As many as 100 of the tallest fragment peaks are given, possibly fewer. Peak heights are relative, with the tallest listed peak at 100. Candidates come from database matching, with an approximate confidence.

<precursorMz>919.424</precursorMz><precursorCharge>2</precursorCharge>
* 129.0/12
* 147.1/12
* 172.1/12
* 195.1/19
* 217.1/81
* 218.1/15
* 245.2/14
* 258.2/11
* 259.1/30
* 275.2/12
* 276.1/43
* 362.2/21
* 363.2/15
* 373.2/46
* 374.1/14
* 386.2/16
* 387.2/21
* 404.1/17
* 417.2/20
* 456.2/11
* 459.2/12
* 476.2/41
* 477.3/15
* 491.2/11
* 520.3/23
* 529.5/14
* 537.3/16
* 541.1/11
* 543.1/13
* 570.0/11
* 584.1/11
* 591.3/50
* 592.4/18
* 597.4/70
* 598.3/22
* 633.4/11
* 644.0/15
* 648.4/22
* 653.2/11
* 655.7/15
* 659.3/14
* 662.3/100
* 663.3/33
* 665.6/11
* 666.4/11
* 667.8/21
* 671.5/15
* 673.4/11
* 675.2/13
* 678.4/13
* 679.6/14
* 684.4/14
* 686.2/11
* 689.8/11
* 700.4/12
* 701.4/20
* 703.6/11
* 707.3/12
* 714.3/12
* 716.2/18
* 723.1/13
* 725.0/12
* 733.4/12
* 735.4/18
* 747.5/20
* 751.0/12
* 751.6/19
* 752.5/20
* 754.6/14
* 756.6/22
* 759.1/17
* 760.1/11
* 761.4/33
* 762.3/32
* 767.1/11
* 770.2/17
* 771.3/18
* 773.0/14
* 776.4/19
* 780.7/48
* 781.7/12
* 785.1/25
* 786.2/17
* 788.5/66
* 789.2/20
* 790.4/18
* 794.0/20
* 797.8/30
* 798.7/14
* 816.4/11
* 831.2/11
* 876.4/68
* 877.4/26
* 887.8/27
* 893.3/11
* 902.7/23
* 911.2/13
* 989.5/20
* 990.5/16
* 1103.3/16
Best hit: MIQM(+15.99)QSNLDVADNSGAK
Certainty: 0.99
PTMs: oxidation on M4; Formula: C73H124N22O29S2; Theoretical neutral mass: 1836.8346 Da; Intensity explained: 36%; Backbone bonds with an ion: 15 of 16; Order not shown by the fragments: M1-I2
Matched peaks: y1 at 147.1; a2 at 217.1; y2 at 218.1; b2 at 245.2; y3-NH3 at 258.2; y3 at 275.2; y4 at 362.2; b3 at 373.2; b3+i at 374.1; y5 at 476.2; y5+i at 477.3; b4 at 520.3; y6 at 591.3; y6+i at 592.4; b5 at 648.4; y7 at 662.3; y7+i at 663.3; a6 at 707.3; y14(2+) at 733.4; b6 at 735.4; y8 at 761.4; y15(2+) at 797.8; y9 at 876.4; y9+i at 877.4; y10 at 989.5

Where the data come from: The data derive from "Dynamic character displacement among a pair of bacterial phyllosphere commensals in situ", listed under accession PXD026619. The study's record names Rhizobium sp. Leaf68 and Sphingomonas sp. Leaf257. The sample was digested using trypsin. MS2 spectra: HCD, acquired on Orbitrap Fusion. Fragments were measured at unit resolution, so match them within 0.5 m/z.